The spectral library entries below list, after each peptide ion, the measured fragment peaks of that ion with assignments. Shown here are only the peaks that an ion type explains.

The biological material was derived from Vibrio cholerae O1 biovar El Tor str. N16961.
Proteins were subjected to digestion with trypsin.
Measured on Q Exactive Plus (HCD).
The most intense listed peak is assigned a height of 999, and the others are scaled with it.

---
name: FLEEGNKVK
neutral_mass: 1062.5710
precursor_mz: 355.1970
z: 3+
moz: [803.419, 786.403, 785.412, 674.379, 657.348, 656.366, 545.338, 458.758, 429.206, 399.231, 393.210, 374.274, 328.690, 300.164, 261.159, 246.180, 243.131, 233.163, 215.138, 147.112, 130.086, 129.102, 120.080, 102.055]
int: [76, 14, 29, 116, 21, 30, 106, 16, 13, 34, 70, 23, 12, 13, 16, 41, 60, 176, 130, 107, 80, 243, 999, 62]
ann: ["y7+", "y7-NH3+", "y7-H2O+", "y6+", "y6-NH3+", "y6-H2O+", "y5+", "y8++", "internal EGNK", "internal GNKV", "y7-H2O++", "y3+", "y6-H2O++", "internal GNK", "b2+", "y2+", "internal LE", "a2+", "internal LE-CO", "y1+", "y1-NH3+", "y1-H2O+", "imm. F", "imm. E"]
Probability: 99%

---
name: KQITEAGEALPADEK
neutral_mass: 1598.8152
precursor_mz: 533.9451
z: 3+
moz: [928.469, 911.450, 910.462, 857.432, 839.425, 743.390, 728.390, 710.382, 672.356, 671.371, 654.341, 653.360, 600.332, 559.270, 471.291, 462.217, 413.165, 391.180, 370.244, 302.133, 284.122, 280.138, 276.154, 258.144, 258.107, 240.133, 187.070, 185.128, 169.096, 159.076, 157.133, 147.112, 141.102, 130.086, 129.102, 129.065, 120.080, 102.055, 101.071]
int: [297, 33, 45, 262, 34, 150, 133, 29, 151, 79, 22, 20, 122, 999, 23, 95, 119, 93, 56, 22, 151, 76, 162, 102, 67, 39, 121, 22, 30, 40, 41, 94, 25, 37, 150, 19, 25, 138, 21]
ann: ["b9+", "b9-NH3+", "b9-H2O+", "b8+", "b8-H2O+", "y7+", "b7+", "b7-H2O+", "y6+", "b6+", "b6-NH3+", "b6-H2O+", "b5+", "y5+", "b4+", "y4+", "internal PADE", "y3+", "b3+", "internal TEA", "internal PAD", "y5++", "y2+", "y2-H2O+", "internal EAG", "b2-NH3+", "internal GE", "internal AL", "internal PA", "internal GE-CO", "internal AL-CO", "y1+", "internal PA-CO", "y1-NH3+", "y1-H2O+", "internal AG", "b2-H2O++", "imm. E", "imm. Q"]
Probability: 99%

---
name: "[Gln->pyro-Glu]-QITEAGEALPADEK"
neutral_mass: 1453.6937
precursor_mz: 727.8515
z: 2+
moz: [1000.480, 929.453, 872.422, 743.383, 712.310, 672.357, 583.270, 565.250, 559.269, 541.257, 526.246, 508.239, 455.212, 437.201, 413.163, 391.177, 326.169, 308.159, 302.132, 284.122, 276.154, 258.143, 258.107, 231.096, 213.086, 203.102, 197.127, 187.070, 147.112, 130.085, 129.102, 102.055]
int: [178, 303, 50, 154, 131, 185, 130, 34, 999, 52, 237, 46, 164, 221, 113, 44, 244, 125, 129, 94, 55, 51, 57, 114, 167, 34, 35, 49, 112, 42, 197, 50]
ann: ["y10+", "y9+", "y8+", "y7+", "b7+", "y6+", "b6+", "b6-H2O+", "y5+", "y5-H2O+", "b5+", "b5-H2O+", "b4+", "b4-H2O+", "internal PADE", "y3+", "b3+", "b3-H2O+", "internal TEA", "internal PAD", "y2+", "y2-H2O+", "internal EAG", "internal TE", "internal TE-H2O", "internal TE-CO", "a2+", "internal GE", "y1+", "y1-NH3+", "y1-H2O+", "imm. E"]
Probability: 99%

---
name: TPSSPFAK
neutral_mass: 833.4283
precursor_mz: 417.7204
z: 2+
moz: [733.378, 636.331, 618.317, 549.301, 531.288, 462.269, 367.195, 365.218, 316.164, 218.149, 200.139, 199.106, 171.112, 147.112, 130.086, 129.102, 120.080]
int: [376, 999, 65, 307, 68, 509, 544, 88, 95, 155, 87, 197, 362, 330, 205, 636, 205]
ann: ["y7+", "y6+", "y6-H2O+", "y5+", "y5-H2O+", "y4+", "y7++", "y3+", "internal PFA", "y2+", "y2-H2O+", "b2+", "a2+", "y1+", "y1-NH3+", "y1-H2O+", "imm. F"]
Probability: 99%